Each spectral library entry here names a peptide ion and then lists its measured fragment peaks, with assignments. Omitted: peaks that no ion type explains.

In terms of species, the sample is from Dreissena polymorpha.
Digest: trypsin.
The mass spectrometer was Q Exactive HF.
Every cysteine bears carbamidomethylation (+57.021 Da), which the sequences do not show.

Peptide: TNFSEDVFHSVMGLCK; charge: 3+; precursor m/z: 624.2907
    (129.102, 51) y1-H2O
    (130.087, 19) y1-NH3
    (133.043, 20) immonium C(cam)
    (147.113, 38) y1
    (187.109, 11) int SV
    (188.104, 12) a2
    (189.088, 11) int SE-CO
    (198.088, 12) b2-H2O
    (199.071, 26) b2-NH3
    (207.114, 16) int FS-CO
    (216.098, 100) b2
    (217.080, 8) int SE
    (225.098, 4) int HS
    (234.125, 16) int NF-CO
    (235.109, 15) int FS
    (245.078, 12) int ED
    (262.120, 4) int NF
    (274.120, 12) int LC
    (285.135, 14) int FH
    (289.135, 16) y2-H2O
    (307.143, 79) y2
    (318.147, 16) int SVM
    (332.109, 45) int SED
    (346.141, 13) b3-NH3
    (363.168, 6) b3
    (420.230, 5) y3
    (431.180, 12) int SEDV
    (457.220, 10) y8-H2O++
    (466.228, 20) y8++
    (477.248, 31) y4
    (589.294, 5) y10++
    (608.288, 35) y5
    (646.814, 6) y11++
    (702.330, 12) y12-H2O++
    (707.356, 21) y6
    (711.329, 12) y12++
    (754.843, 21) y13++
    (794.390, 56) y7
    (913.442, 10) y8-H2O
    (931.444, 47) y8
    (1078.521, 36) y9
    (1292.604, 5) y11
Chance of being right: 0.90

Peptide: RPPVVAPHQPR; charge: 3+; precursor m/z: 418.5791
    (110.071, 100) immonium H
    (112.087, 20) immonium R-NH3
    (157.108, 9) y1-H2O
    (158.092, 6) y1-NH3
    (175.119, 78) y1
    (235.119, 34) int PH
    (237.134, 24) b2-NH3
    (254.161, 22) b2
    (255.145, 9) y2-NH3
    (266.125, 7) int HQ
    (269.147, 61) y4++
    (272.172, 67) y2
    (317.675, 30) y5++
    (363.178, 9) int PHQ
    (383.202, 8) y3-NH3
    (400.229, 37) y3
    (422.288, 24) a4
    (450.282, 75) b4
    (521.354, 27) a5
    (537.288, 54) y4
    (549.355, 59) b5
    (592.394, 44) a6
    (620.387, 44) b6
    (634.341, 80) y5
    (705.375, 20) y6
    (804.440, 7) y7
Chance of being right: 0.99

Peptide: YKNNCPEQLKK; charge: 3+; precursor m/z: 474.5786
    (101.072, 2) immonium Q
    (129.102, 100) y1-H2O
    (130.087, 12) y1-NH3
    (133.043, 17) immonium C(cam)
    (136.076, 72) immonium Y
    (147.113, 16) y1
    (199.107, 4) int PE-CO
    (214.154, 2) int QL-CO
    (227.103, 10) int PE
    (229.093, 10) int NN
    (242.150, 2) int QL
    (242.186, 5) int LK
    (252.116, 2) b4-NH3++
    (257.196, 5) y2-H2O
    (258.109, 2) int EQ
    (260.628, 2) b4++
    (275.079, 2) int NC
    (275.139, 2) b2-NH3
    (275.208, 10) y2
    (292.165, 8) b2
    (355.161, 25) int PEQ
    (371.726, 7) y6++
    (388.290, 6) y3
    (389.124, 6) int NNC
    (406.209, 2) b3
    (451.740, 1) y7++
    (468.247, 8) int PEQL
    (498.337, 2) y4-H2O
    (499.324, 8) y4-NH3
    (503.223, 2) b4-NH3
    (516.351, 8) y4
    (517.215, 2) int KNNC
    (520.249, 7) b4
    (565.780, 2) y9++
    (596.338, 2) int PEQLK
    (627.380, 5) y5-H2O
    (628.371, 1) y5-NH3
    (629.836, 2) y10++
    (645.387, 7) y5
    (663.256, 2) b5-NH3
    (680.284, 2) b5
    (742.447, 27) y6
    (902.467, 2) y7
Chance of being right: 0.99

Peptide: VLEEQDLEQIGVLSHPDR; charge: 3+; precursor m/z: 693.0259
    (143.117, 3) int IG-CO
    (171.113, 6) int IG
    (175.119, 40) y1
    (185.165, 100) a2
    (201.124, 29) int LS
    (213.087, 10) int PD
    (213.160, 55) b2
    (215.139, 14) int LE-CO
    (229.118, 28) int DL
    (231.098, 3) int EE-CO
    (240.098, 16) int EQ-H2O
    (241.080, 16) int EE-H2O
    (243.134, 17) int LE
    (244.093, 15) int QD
    (258.108, 14) int EQ
    (259.092, 11) int EE
    (340.151, 3) int DLE-H2O
    (342.202, 6) b3
    (357.177, 8) int QDL
    (358.162, 8) int DLE
    (362.691, 4) y6++
    (369.141, 9) int EEQ-H2O
    (371.190, 4) int LEQ
    (372.175, 3) int LEE
    (387.152, 3) int EEQ
    (387.199, 47) y3
    (440.737, 9) y8++
    (486.221, 9) int EQDL
    (497.281, 3) y9++
    (524.257, 22) y4
    (552.798, 7) y10-NH3++
    (561.309, 3) y10++
    (611.290, 38) y5
    (724.373, 47) y6
    (823.442, 13) y7
    (880.463, 100) y8
    (993.549, 33) y9
    (1104.577, 7) y10-NH3
    (1121.609, 24) y10
    (1250.648, 23) y11
    (1363.729, 8) y12
    (1478.748, 4) y13
    (1479.750, 7) y13 13C
Chance of being right: 0.99

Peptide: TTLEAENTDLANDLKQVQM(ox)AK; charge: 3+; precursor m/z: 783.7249
    (173.092, 15) int EA-CO
    (175.107, 72) a2
    (183.077, 7) int EA-H2O
    (185.092, 100) b2-H2O
    (187.144, 42) int TL-CO
    (197.129, 7) int TL-H2O
    (201.086, 25) int EA
    (203.102, 88) b2
    (215.139, 71) int TL
    (216.098, 29) int NT
    (217.082, 8) int TD
    (218.150, 22) y2
    (226.082, 5) int EN-H2O
    (228.134, 6) int QV
    (243.134, 63) int LE
    (244.093, 13) int EN
    (298.176, 89) b3-H2O
    (301.114, 7) int AND
    (301.186, 20) y3-CH4SO
    (314.172, 20) int LEA
    (315.129, 12) int AEN
    (316.188, 8) b3
    (330.129, 7) int EAE
    (331.125, 19) int NTD
    (344.183, 7) int TLE
    (365.184, 32) y3
    (414.201, 5) int DLAN
    (424.740, 7) y7++
    (427.218, 7) b4-H2O
    (429.245, 21) y4-CH4SO
    (444.211, 6) int NTDL
    (445.227, 15) b4
    (475.233, 7) y4-H2O
    (476.218, 17) y4-NH3
    (493.247, 31) y4
    (528.312, 17) y5-CH4SO
    (592.312, 31) y5
    (599.333, 5) y11-CH4SO++
    (631.331, 6) y11++
    (655.877, 6) y12-CH4SO++
    (656.377, 25) y6-CH4SO
    (687.873, 23) y12++
    (703.347, 17) y6-NH3
    (720.375, 37) y6
    (745.390, 13) y13++
    (763.912, 6) y14-CH4SO++
    (795.914, 17) y14++
    (820.931, 16) y15-CH4SO++
    (844.411, 14) y15-NH3++
    (848.472, 21) y7
    (852.939, 26) y15++
    (885.451, 17) y16-CH4SO++
    (917.453, 17) y16++
    (920.975, 20) y17-CH4SO++
    (952.975, 32) y17++
    (961.556, 26) y8
    (985.492, 18) y18-CH4SO++
    (1008.492, 6) y18-H2O++
    (1008.991, 14) y18-NH3++
    (1012.580, 12) y9-CH4SO
    (1017.490, 6) y18++
    (1076.578, 19) y9
    (1173.585, 7) y10-NH3
    (1190.625, 35) y10
    (1197.656, 36) y11-CH4SO
    (1244.653, 6) y11-NH3
    (1261.650, 42) y11
    (1310.749, 14) y12-CH4SO
    (1374.737, 14) y12
    (1489.767, 21) y13
Chance of being right: 0.99